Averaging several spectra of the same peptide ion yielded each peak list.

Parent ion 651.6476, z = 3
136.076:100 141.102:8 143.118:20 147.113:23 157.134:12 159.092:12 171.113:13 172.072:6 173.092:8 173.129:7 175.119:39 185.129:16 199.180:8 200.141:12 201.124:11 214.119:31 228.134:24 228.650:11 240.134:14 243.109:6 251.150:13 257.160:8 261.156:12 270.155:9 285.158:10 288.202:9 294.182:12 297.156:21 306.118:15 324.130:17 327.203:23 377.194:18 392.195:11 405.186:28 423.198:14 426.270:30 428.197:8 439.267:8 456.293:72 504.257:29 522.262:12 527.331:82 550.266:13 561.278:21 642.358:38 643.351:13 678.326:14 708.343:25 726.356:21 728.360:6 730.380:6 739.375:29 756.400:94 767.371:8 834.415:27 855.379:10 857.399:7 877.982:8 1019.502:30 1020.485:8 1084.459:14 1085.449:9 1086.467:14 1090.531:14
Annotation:
* 756.400 = y7
* 527.331 = y5
* 456.293 = y4
* 175.119 = y1
* 642.358 = y6
* 739.375 = y7-17
* 504.257 = b5
* 405.186 = b4
* 708.343 = b7
* 228.134 = IN internal
* 561.278 = b6
* 143.118 = GI-28 internal
* 377.194 = a4
* 185.129 = AL internal
* 306.118 = b3
* 1084.459 = b11
* 240.134 = APA internal
* 171.113 = GI internal
* 643.351 = y6 13C
* 200.141 = IN-28 internal
* 157.134 = AL-28 internal
* 228.650 = y4(2+)
* 855.379 = b8
* 285.158 = GIN internal
* 1085.449 = b11 13C
* 288.202 = y2
* 439.267 = y4-17
* 428.197 = b8(2+)
Hits:
1. E(-18.01)GHVVGFM(+15.99)GDGINDAPALR - 99%
PTMs: cyclisation to pyroglutamate on E1 and oxidation on M8; Formula: C84H129N25O27S; Calculated monoisotopic mass: 1951.9210 Da; Intensity explained: 55%; Protein: Magnesium-transporting ATPase, P-type 1 (mgtA, P0ABB8)

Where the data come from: The origin of the sample is Escherichia coli. Fragmentation was carried out by HCD.